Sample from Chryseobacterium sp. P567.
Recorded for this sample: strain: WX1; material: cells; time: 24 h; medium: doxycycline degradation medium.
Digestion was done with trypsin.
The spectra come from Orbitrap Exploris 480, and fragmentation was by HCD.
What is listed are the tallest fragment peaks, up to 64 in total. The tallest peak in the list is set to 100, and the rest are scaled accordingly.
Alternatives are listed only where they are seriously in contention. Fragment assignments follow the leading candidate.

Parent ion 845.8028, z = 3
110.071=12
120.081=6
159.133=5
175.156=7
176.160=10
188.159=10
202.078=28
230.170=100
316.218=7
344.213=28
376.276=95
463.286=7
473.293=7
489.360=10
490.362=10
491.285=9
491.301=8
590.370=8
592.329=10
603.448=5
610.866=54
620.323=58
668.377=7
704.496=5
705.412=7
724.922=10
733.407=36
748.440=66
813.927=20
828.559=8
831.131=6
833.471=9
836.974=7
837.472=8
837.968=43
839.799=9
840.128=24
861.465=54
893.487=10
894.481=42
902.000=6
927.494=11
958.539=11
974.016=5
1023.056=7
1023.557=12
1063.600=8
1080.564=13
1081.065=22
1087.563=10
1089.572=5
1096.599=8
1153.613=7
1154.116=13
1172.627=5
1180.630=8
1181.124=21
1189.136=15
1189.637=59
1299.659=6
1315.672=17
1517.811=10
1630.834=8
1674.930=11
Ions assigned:
376.276  y1
491.301  y2
590.370  y3
748.440  y5
610.866  y7 2+
668.377  y8 2+
724.922  y9 2+
1674.930  y11
837.968  y11 2+
902.000  y12 2+
958.539  y13 2+
1096.599  y15 2+
344.213  b1
491.285  b2
620.323  b3
733.407  b4
861.465  b5
1087.563  b7
1315.672  b9
836.974  b10 2+
894.481  b11 2+
1023.056  b14 2+
1080.564  b15 2+
473.293  y2-H2O
893.487  y12-NH3 2+
316.218  a1
463.286  a2
592.329  a3
705.412  a4
833.471  a5
839.799  precursor-H2O 3+
840.128  precursor-NH3 3+
927.494  int(PEIDK[TMT6plex]N[Deamidated])
120.081  Imm-F
230.170  whole tag
837.472  b10 2+ M+1
1023.557  b14 2+ M+1
1081.065  b15 2+ M+1
Proposed peptides:
  [TMT6plex]-NFEIQPEIDK[TMT6plex]N[Deamidated]GTVDK[TMT6plex] (prob. 99%)
Chemical formula: C104[13C]12H186N23[15N]3O36 | Bonds covered: 13 of 15 | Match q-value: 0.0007 | Measured neutral mass: 2534.387 Da